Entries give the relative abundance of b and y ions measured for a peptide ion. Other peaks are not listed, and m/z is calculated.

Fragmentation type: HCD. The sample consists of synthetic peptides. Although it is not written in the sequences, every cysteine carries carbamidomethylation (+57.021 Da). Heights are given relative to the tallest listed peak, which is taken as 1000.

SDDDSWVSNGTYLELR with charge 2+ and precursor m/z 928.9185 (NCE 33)
1539.744: 42 "y13"
851.462: 1000 "y7"
794.441: 64 "y6"
706.231: 101 "b6"
693.393: 97 "y5"
530.330: 123 "y4"
520.152: 196 "b5"
433.120: 230 "b4"
417.246: 126 "y3"
318.093: 289 "b3"
288.203: 381 "y2"
203.066: 283 "b2"
175.119: 418 "y1"

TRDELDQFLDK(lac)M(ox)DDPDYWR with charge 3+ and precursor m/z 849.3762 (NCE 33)
1233.575: 264 "b10"
1005.464: 344 "b8"
966.409: 238 "y14++"
966.395: 238 "y7"
858.395: 420 "b7"
851.368: 132 "y6"
736.341: 1000 "y5"
730.337: 441 "b6"
615.310: 139 "b5"
524.262: 368 "y3"
361.198: 202 "y2"
175.119: 447 "y1"

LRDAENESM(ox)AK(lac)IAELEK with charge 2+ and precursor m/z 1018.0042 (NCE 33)
1646.769: 474 "b14"
1517.726: 205 "b13"
1446.689: 247 "b12"
1333.605: 718 "b11"
1133.489: 404 "b10"
1062.452: 198 "b9"
915.417: 234 "b8"
828.385: 501 "b7"
702.403: 493 "y6"
699.342: 227 "b6"
667.306: 468 "b11++"
589.319: 1000 "y5"
585.299: 238 "b5"
518.282: 483 "y4"
456.257: 181 "b4"
389.239: 691 "y3"
385.219: 290 "b3"
276.155: 785 "y2"
147.113: 776 "y1"

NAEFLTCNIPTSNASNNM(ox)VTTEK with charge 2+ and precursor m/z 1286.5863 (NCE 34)
1509.685: 1000 "y14"
1110.510: 135 "y10"
952.440: 143 "y8"
577.319: 121 "y5"
575.282: 203 "b5"
478.251: 271 "y4"
462.198: 304 "b4"
315.130: 492 "b3"
186.087: 405 "b2"

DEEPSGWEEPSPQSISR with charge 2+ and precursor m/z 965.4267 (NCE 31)
1685.777: 15 "y15"
1556.734: 76 "y14"
1459.681: 44 "y13"
1372.649: 119 "y12"
1315.628: 81 "y11"
1243.475: 16 "b11"
1129.548: 324 "y10"
1059.390: 69 "b9"
1000.506: 257 "y9"
930.348: 107 "b8"
871.463: 1000 "y8"
801.305: 61 "b7"
778.871: 487 "y14++"
774.410: 81 "y7"
687.378: 229 "y6"
686.828: 20 "y12++"
615.226: 8 "b6"
462.267: 72 "y4"
375.235: 32 "y3"
374.119: 49 "b3"
262.151: 358 "y2"
245.077: 178 "b2"
175.119: 441 "y1"

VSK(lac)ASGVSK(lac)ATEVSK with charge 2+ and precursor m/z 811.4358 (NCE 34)
1235.648: 728 "y12"
1164.611: 1000 "y11"
1077.579: 375 "y10"
1059.568: 58 "b10"
1020.557: 193 "y9"
921.489: 640 "y8"
834.457: 144 "y7"
738.383: 74 "b14++"
634.341: 270 "y6"
602.314: 165 "b6"
563.304: 329 "y5"
462.256: 202 "y4"
458.261: 90 "b4"
387.224: 169 "b3"
333.213: 205 "y3"
234.145: 417 "y2"
187.108: 53 "b2"
147.113: 154 "y1"

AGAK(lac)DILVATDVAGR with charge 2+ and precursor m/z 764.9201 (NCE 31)
1400.774: 11 "y13"
1329.737: 50 "y12"
1297.700: 16 "b13"
1226.663: 6 "b12"
1129.621: 510 "y11"
1014.594: 281 "y10"
1012.567: 5 "b10"
911.520: 15 "b9"
901.510: 936 "y9"
840.483: 63 "b8"
788.426: 890 "y8"
741.414: 181 "b7"
700.891: 7 "y13++"
689.358: 1000 "y7"
628.330: 189 "b6"
618.321: 357 "y6"
564.301: 5 "b11++"
517.273: 180 "y5"
515.246: 451 "b5"
456.263: 18 "b9++"
402.246: 265 "y4"
400.219: 337 "b4"
345.182: 31 "y7++"
303.178: 116 "y3"
232.140: 86 "y2"
200.103: 106 "b3"
175.119: 535 "y1"
129.066: 86 "b2"

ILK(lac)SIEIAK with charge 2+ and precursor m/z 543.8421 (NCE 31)
973.593: 213 "y8"
860.509: 1000 "y7"
756.450: 55 "b6"
660.393: 528 "y6"
573.361: 167 "y5"
514.324: 51 "b4"
487.300: 248 "y8++"
460.277: 29 "y4"
430.758: 54 "y7++"
427.292: 134 "b3"
331.234: 155 "y3"
314.207: 219 "b5++"
227.175: 245 "b2"
218.150: 55 "y2"
147.113: 133 "y1"

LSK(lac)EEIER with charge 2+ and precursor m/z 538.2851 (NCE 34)
962.479: 978 "y7"
875.447: 670 "y6"
675.331: 1000 "y5"
659.325: 19 "b5"
546.288: 421 "y4"
530.282: 15 "b4"
481.743: 90 "y7++"
438.227: 179 "y6++"
417.246: 180 "y3"
401.239: 27 "b3"
330.166: 60 "b5++"
304.162: 114 "y2"
201.123: 119 "b2"
175.119: 218 "y1"